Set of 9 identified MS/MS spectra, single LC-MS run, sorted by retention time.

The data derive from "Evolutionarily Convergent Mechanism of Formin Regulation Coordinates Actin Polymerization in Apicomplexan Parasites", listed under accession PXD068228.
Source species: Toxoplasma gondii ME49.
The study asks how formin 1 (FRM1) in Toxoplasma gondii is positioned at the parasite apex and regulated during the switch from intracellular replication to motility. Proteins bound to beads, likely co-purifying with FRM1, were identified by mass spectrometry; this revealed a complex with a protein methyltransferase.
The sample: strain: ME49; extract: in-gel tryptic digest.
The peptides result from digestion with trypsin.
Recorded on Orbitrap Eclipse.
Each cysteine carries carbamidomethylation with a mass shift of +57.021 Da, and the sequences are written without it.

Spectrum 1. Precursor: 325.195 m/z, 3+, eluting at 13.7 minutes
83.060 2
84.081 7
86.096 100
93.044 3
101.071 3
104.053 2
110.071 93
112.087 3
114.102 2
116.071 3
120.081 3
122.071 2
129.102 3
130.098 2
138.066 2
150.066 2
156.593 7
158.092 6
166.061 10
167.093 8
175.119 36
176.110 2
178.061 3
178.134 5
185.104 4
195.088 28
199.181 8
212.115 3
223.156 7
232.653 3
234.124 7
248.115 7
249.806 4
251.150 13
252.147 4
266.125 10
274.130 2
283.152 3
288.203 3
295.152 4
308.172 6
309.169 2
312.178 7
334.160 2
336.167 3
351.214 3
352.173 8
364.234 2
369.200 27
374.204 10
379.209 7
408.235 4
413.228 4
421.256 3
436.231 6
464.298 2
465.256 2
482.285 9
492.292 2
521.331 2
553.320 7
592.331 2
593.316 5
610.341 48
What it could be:
1. ILHGAIGHR (prob. 99%)
Molecular formula: C43H72N16O10; Calculated monoisotopic mass: 972.5617 Da; Organism: Toxoplasma gondii
Marked peaks:
* 86.096 = Imm-L/I
* 110.071 = Imm-H
* 112.087 = Imm-R-NH3
* 156.593 = y2++
* 158.092 = y1-NH3
* 167.093 = int(HG-CO)
* 175.119 = y1
* 185.104 = y3++
* 195.088 = int(HG)
* 199.181 = a2
* 223.156 = int(LH-CO)
* 249.806 = y7+++
* 251.150 = int(LH)
* 266.125 = int(HGA)
* 295.152 = y2-NH3
* 308.172 = int(LHG)
* 312.178 = y2
* 352.173 = y3-NH3
* 364.234 = b3
* 369.200 = y3
* 374.204 = y7++
* 379.209 = int(LHGA)
* 421.256 = b4
* 464.298 = a5
* 465.256 = y4-NH3
* 482.285 = y4
* 492.292 = b5
* 553.320 = y5
* 593.316 = y6-NH3
* 610.341 = y6

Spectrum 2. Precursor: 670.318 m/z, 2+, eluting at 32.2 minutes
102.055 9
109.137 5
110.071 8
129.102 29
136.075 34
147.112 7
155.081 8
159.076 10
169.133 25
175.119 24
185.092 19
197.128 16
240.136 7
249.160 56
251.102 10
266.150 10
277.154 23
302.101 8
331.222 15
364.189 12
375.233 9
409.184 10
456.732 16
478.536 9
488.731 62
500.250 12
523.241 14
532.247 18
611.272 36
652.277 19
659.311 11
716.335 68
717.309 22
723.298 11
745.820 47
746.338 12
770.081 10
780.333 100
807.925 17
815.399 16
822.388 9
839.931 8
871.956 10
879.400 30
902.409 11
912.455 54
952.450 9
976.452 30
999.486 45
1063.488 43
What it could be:
1. LYSPVGAQDSM(ox)R (prob. 99%)
Molecular formula: C56H90N16O20S; Calculated monoisotopic mass: 1338.6238 Da; Organism: Toxoplasma gondii
Marked peaks:
* 136.075 = Imm-Y
* 169.133 = int(PV-CO)
* 175.119 = y1
* 185.092 = int(SP)
* 197.128 = int(PV)
* 249.160 = a2
* 251.102 = int(YS)
* 277.154 = b2
* 364.189 = b3
* 409.184 = y3
* 456.732 = y9-CH4SO++
* 488.731 = y9++
* 500.250 = y10-CH4SO++
* 523.241 = y10-H2O++
* 532.247 = y10++
* 652.277 = y5
* 659.311 = y6-CH4SO
* 716.335 = y7-CH4SO
* 780.333 = y7
* 815.399 = y8-CH4SO
* 879.400 = y8
* 912.455 = y9-CH4SO
* 976.452 = y9
* 999.486 = y10-CH4SO
* 1063.488 = y10

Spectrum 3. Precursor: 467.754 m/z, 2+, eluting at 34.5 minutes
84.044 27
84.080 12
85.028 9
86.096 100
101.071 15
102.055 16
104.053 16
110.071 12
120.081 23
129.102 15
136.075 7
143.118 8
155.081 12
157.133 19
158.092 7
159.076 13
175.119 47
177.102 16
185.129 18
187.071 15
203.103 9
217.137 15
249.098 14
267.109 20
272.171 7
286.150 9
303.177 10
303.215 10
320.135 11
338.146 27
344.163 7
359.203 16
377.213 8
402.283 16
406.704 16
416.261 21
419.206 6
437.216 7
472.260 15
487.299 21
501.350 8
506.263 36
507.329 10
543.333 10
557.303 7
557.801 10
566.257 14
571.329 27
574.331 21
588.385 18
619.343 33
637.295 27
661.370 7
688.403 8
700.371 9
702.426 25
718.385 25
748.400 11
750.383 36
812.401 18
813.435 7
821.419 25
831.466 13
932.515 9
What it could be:
1. LAMIETTR (prob. 99%)
Molecular formula: C39H71N11O13S; Calculated monoisotopic mass: 933.4954 Da; Organism: Toxoplasma gondii
Marked peaks:
* 84.044 = Imm-E-H2O
* 86.096 = Imm-L/I
* 102.055 = Imm-E
* 104.053 = Imm-M
* 157.133 = a2
* 158.092 = y1-NH3
* 175.119 = y1
* 185.129 = b2
* 359.203 = y3-H2O
* 377.213 = y3
* 619.343 = y5
* 750.383 = y6
* 821.419 = y7

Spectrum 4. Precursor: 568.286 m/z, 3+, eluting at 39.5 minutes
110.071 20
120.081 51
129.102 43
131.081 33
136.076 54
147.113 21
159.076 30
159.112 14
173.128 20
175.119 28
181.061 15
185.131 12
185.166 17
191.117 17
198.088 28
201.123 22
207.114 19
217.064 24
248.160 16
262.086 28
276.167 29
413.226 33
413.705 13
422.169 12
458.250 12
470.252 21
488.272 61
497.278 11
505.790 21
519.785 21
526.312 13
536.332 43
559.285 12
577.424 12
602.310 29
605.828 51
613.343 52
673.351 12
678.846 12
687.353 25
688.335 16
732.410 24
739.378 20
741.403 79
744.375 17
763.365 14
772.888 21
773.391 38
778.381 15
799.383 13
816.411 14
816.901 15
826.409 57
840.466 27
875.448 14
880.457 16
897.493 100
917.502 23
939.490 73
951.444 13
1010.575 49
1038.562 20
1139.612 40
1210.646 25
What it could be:
1. M(ox)NSSASVLGVQSIHTR (prob. 90%)
Molecular formula: C69H119N23O25S; Calculated monoisotopic mass: 1701.8468 Da; Organism: Toxoplasma gondii
Marked peaks:
* 110.071 = Imm-H
* 175.119 = y1
* 198.088 = b2-CH4SO
* 207.114 = y3++
* 262.086 = b2
* 276.167 = y2
* 413.226 = y3
* 497.278 = y9-NH3++
* 505.790 = y9++
* 526.312 = y4
* 613.343 = y5
* 741.403 = y6
* 840.466 = y7
* 880.457 = y8-NH3
* 897.493 = y8
* 1010.575 = y9

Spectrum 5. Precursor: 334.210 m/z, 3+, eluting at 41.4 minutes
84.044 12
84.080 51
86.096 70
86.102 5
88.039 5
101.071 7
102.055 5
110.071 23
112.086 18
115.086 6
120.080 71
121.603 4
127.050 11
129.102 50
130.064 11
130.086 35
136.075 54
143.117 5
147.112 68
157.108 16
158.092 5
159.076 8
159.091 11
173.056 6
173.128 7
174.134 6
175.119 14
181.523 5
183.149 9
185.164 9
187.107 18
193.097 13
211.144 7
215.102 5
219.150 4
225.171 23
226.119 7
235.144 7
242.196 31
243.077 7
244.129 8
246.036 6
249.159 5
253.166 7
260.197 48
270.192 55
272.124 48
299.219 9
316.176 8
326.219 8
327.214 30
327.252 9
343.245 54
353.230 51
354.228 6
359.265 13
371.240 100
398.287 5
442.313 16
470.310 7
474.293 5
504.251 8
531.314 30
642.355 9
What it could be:
1. RLTVGDVLK (prob. 99%)
Molecular formula: C44H81N13O13; Calculated monoisotopic mass: 999.6077 Da; Organism: Toxoplasma gondii
Marked peaks:
* 84.080 = Imm-K-NH3
* 86.096 = Imm-L/I
* 88.039 = Imm-D
* 112.086 = Imm-R-NH3
* 129.102 = y1-H2O
* 130.086 = y1-NH3
* 147.112 = y1
* 173.056 = int(GD)
* 187.107 = int(DV-CO)
* 215.102 = int(DV)
* 242.196 = a2
* 253.166 = b2-NH3
* 260.197 = y2
* 270.192 = b2
* 272.124 = int(VGD)
* 343.245 = a3
* 353.230 = b3-H2O
* 359.265 = y3
* 371.240 = b3
* 442.313 = a4
* 470.310 = b4
* 474.293 = y4
* 531.314 = y5
* 642.355 = b6

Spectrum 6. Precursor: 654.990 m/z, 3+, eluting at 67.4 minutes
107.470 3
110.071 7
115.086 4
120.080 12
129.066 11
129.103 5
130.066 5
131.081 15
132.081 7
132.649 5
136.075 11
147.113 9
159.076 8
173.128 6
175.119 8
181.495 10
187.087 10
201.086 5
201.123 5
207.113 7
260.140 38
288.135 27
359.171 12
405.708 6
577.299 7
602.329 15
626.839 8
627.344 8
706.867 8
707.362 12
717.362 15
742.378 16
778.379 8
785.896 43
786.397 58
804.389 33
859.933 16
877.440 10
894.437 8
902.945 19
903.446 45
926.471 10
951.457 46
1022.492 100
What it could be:
1. SASFSACVARPGFYLSSR (prob. 90%)
Molecular formula: C86H131N25O26S; Calculated monoisotopic mass: 1961.9418 Da; Organism: Toxoplasma gondii
Marked peaks:
* 120.080 = Imm-F
* 131.081 = a2
* 136.075 = Imm-Y
* 159.076 = b2
* 175.119 = y1
* 626.839 = y11++
* 627.344 = y11++ M+1
* 706.867 = y12++
* 707.362 = y12++ M+1
* 742.378 = y13++
* 785.896 = y14++
* 786.397 = y14++ M+1
* 894.437 = y16-NH3++
* 902.945 = y16++
* 926.471 = y8
Further peaks fit a co-eluting peptide: TWAFSDIQEGR, 2+, precursor 655.31. Ions: b2 288.135, b3 359.171, y5 602.329, y7 804.389, y8 951.457, y9 1022.492

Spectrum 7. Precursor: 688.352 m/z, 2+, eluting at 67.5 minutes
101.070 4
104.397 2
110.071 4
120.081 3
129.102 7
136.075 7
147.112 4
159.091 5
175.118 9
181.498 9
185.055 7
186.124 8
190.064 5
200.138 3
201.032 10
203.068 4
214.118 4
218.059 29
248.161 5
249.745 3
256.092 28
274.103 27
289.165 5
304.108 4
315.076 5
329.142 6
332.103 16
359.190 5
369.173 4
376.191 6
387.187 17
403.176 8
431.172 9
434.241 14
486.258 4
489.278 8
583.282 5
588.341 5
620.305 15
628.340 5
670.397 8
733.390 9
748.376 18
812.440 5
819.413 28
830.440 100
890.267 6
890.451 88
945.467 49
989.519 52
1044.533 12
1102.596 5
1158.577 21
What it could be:
1. DSALVAACVLSNR (prob. 99%)
Molecular formula: C56H98N18O20S; Calculated monoisotopic mass: 1374.6925 Da; Organism: Toxoplasma gondii
Marked peaks:
* 175.118 = y1
* 185.055 = b2-H2O
* 203.068 = b2
* 256.092 = b3-H2O
* 274.103 = b3
* 289.165 = y2
* 359.190 = a4
* 369.173 = b4-H2O
* 376.191 = y3
* 387.187 = b4
* 486.258 = b5
* 489.278 = y4
* 588.341 = y5
* 628.340 = b7
* 748.376 = y6
* 819.413 = y7
* 890.451 = y8
* 989.519 = y9
* 1102.596 = y10
Further peaks fit a co-eluting peptide: GCNVDPLGEWTK, 2+, precursor 688.32. Ions: y1 147.112, b2 218.059, y2 248.161, b3 332.103, b4 431.172, y3 434.241, y5 620.305, y6 733.390, y7 830.440, y8 945.467, y9 1044.533, y10 1158.577

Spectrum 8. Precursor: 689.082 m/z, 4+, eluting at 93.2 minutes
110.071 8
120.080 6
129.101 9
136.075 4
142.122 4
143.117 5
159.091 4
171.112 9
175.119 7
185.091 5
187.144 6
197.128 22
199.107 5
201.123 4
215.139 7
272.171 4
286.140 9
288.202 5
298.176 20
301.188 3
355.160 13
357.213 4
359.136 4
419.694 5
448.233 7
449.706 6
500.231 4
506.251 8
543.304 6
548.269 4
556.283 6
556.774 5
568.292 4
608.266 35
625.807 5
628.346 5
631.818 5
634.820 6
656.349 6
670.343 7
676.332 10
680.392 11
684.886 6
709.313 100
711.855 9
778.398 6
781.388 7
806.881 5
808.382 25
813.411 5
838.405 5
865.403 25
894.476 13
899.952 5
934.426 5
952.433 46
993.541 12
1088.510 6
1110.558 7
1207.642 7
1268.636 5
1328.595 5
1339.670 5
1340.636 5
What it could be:
1. LTTPTYGDLNHLVSAAM(ox)SGVTCCLR (prob. 90%)
Molecular formula: C115H189N33O39S3; Calculated monoisotopic mass: 2752.2983 Da; Organism: Toxoplasma gondii
Marked peaks:
* 110.071 = Imm-H
* 136.075 = Imm-Y
* 171.112 = int(TP-CO)
* 175.119 = y1
* 187.144 = a2
* 197.128 = b2-H2O
* 199.107 = int(TP)
* 201.123 = int(VT)
* 215.139 = b2
* 286.140 = int(GDL)
* 288.202 = y2
* 298.176 = b3-H2O
* 355.160 = y5++
* 448.233 = y3
* 608.266 = y4
* 709.313 = y5
* 808.382 = y6
* 865.403 = y7
* 934.426 = y8-H2O
* 952.433 = y8

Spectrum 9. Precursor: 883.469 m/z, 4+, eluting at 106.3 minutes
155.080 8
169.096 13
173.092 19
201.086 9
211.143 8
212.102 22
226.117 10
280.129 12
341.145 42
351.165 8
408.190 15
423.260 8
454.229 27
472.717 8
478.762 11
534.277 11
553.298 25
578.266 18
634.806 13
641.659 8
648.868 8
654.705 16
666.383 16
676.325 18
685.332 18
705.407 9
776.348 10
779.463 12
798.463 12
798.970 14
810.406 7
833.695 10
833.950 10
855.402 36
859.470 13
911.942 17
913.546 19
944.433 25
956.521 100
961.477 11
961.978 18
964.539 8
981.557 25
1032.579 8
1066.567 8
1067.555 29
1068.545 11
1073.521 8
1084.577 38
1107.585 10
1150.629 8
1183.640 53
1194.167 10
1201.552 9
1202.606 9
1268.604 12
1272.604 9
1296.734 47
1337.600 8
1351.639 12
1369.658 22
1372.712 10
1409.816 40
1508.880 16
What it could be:
1. EAPAGASFFHEPNLTPNELVILVQPHEAVYLK (prob. 90%)
Molecular formula: C164H248N40O47; Calculated monoisotopic mass: 3529.8246 Da; Organism: Toxoplasma gondii
Marked peaks:
* 169.096 = int(AP)
* 173.092 = a2
* 201.086 = b2
* 212.102 = int(PN)
* 226.117 = int(QP)
* 280.129 = b3-H2O
* 341.145 = int(EPN)
* 351.165 = b4-H2O
* 408.190 = b5-H2O
* 423.260 = y3
* 454.229 = int(EPNL)
* 478.762 = y8++
* 534.277 = y9-NH3++
* 553.298 = int(PNELV)
* 648.868 = y11++
* 654.705 = y17+++
* 666.383 = int(PNELVI)
* 705.407 = y12++
* 859.470 = y7
* 956.521 = y8
* 981.557 = y17++
* 1066.567 = y9-H2O
* 1067.555 = y9-NH3
* 1084.577 = y9
* 1183.640 = y10
* 1194.167 = y21++
* 1296.734 = y11
* 1337.600 = b13-H2O
* 1409.816 = y12
* 1508.880 = y13